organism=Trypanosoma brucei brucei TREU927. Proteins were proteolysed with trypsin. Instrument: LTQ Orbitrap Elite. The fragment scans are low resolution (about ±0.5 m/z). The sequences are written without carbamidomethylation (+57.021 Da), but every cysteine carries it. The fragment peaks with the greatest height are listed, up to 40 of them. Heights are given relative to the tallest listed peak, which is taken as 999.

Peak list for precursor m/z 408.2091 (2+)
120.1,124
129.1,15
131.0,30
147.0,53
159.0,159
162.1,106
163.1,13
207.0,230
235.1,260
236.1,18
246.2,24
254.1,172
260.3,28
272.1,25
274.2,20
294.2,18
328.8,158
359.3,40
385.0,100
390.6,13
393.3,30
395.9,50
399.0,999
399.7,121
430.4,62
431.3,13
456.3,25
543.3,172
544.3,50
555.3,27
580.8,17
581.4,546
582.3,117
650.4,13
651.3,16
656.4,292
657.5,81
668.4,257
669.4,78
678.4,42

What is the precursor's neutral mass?
From (m/z − 1.00728) × 2 we get 814.404 Da.

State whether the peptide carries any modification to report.
No modifications to list.

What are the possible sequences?
FSGMFVK [secure]

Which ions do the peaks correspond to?
y1 147.0
y2 246.2
y3 393.3
y5 581.4
y6 668.4
b2 235.1
b6 669.4
y1-H2O 129.1
y6-H2O 650.4
b3-H2O 274.2
a2 207.0
parent-H2O²⁺ 399.0
y5 isotope 582.3

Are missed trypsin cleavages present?
Count: 0.

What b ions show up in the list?
b2 and b6.

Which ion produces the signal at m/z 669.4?
m/z 669.4, ion b6, the first 6 residues (FSGMFV), charge 1+.

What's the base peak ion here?
Identity of m/z 399.0: parent-H2O²⁺ - the whole peptide after loss of water.